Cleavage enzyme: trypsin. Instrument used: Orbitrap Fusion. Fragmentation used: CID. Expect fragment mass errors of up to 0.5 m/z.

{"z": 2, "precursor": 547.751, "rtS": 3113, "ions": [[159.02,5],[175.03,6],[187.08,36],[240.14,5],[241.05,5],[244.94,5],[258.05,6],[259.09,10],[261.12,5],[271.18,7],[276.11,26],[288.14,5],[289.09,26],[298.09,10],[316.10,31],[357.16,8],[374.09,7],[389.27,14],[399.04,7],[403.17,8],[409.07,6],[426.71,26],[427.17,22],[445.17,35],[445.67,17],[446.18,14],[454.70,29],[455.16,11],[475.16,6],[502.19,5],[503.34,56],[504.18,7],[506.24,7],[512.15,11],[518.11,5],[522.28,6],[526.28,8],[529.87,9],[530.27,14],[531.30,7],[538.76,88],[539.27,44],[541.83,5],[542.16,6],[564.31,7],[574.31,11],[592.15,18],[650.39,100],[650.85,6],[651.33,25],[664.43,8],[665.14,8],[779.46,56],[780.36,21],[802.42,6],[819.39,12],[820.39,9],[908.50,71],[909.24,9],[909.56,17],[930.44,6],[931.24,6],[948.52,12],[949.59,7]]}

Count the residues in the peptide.
It has 9 residues.

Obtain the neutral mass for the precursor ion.
First m/z − 1.00728, then × 2: 1093.487 Da.

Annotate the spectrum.
y2 +EK at 276.11, y3 +I at 389.27, y4 +N at 503.34, y5 +F at 650.39, y6 +E at 779.46, y7 +E at 908.50, y7++ at 454.70, b2 +AD at 187.08, b3 +E at 316.10, b4 +E at 445.17, b5 +F at 592.15, b7 +NI at 819.39, b8 +E at 948.52, y2-NH3 at 259.09, b3-H2O at 298.09, b4-H2O at 427.17, b5-H2O at 574.31, b7-NH3 at 802.42, b8-H2O at 930.44, a2 at 159.02, a3 at 288.14, a5 at 564.31, prec-H2O++ at 538.76, y4 13C at 504.18, y6 13C at 780.36, b8 13C at 949.59

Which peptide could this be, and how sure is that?
ADEEFNIEK - 99%

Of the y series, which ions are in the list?
y2, y3, y4, y5, y6 and y7.